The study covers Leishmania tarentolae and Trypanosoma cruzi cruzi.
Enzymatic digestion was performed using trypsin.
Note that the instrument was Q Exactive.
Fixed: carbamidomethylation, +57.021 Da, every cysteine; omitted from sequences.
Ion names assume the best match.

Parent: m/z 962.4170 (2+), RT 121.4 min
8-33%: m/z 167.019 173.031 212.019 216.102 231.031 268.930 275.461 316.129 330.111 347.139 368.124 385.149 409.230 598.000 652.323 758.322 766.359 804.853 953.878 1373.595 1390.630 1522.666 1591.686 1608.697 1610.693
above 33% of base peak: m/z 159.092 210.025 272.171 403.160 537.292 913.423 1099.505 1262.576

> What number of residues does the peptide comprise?
Length: 14 residues.

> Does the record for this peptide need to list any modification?
No, there is none to report.

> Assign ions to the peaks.
272.17 = y2; 409.23 = y3; 537.29 = y4; 766.36 = y6; 913.42 = y7; 1099.51 = y8; 1262.58 = y9; 1390.63 = y10; 1608.70 = y12; 804.85 = y12²⁺; 316.13 = b2; 403.16 = b3; 1373.60 = y10-NH3; 385.15 = b3-H2O; 347.14 = int SMQ; 159.09 = imm. W

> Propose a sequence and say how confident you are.
#1 WESMQYWFNDQHPR: very strong, 99%

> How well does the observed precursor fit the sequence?
The error is +1.9 ppm relative to the theoretical m/z of 962.4152.

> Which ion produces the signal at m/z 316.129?
Ion: b2. m/z: 316.129. Corresponds to the first 2 residues (WE), charge 1+.